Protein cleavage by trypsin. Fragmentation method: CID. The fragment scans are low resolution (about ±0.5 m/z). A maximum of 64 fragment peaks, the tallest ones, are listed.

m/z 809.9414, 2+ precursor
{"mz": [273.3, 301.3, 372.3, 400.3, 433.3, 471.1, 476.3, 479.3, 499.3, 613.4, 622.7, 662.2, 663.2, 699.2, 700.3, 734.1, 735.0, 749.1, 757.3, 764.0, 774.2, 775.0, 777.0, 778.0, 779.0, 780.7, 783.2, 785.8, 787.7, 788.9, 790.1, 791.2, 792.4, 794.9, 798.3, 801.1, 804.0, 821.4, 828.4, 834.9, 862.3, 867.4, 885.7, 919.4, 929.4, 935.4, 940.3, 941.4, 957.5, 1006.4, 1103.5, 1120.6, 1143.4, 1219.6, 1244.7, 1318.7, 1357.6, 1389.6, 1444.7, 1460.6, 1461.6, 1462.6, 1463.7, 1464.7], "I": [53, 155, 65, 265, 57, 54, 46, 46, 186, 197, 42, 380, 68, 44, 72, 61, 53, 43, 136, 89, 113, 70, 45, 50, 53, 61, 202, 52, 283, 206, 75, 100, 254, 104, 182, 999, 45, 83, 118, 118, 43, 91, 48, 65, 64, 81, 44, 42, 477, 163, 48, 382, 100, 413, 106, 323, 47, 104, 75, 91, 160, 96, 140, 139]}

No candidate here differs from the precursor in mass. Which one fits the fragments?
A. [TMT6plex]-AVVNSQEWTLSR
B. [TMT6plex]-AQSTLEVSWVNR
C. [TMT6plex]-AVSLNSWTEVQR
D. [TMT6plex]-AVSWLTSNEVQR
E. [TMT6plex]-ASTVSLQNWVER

Option A. Tally of matched b and y ions: 19 for A, 4 for B, 6 for C, 5 for D and 4 for E.

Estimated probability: 0.99
Matched peaks:
- 273.3: a1
- 301.3: b1
- 372.3: a2
- 400.3: b2
- 476.3: y4
- 499.3: b3
- 613.4: b4
- 662.2: y5
- 663.2: y5 13C
- 700.3: b5
- 801.1: precursor-18(2+)
- 828.4: b6
- 919.4: y7
- 957.5: b7
- 1006.4: y8
- 1103.5: y9-17
- 1120.6: y9
- 1219.6: y10
- 1244.7: b9
- 1318.7: y11
- 1357.6: b10
- 1444.7: b11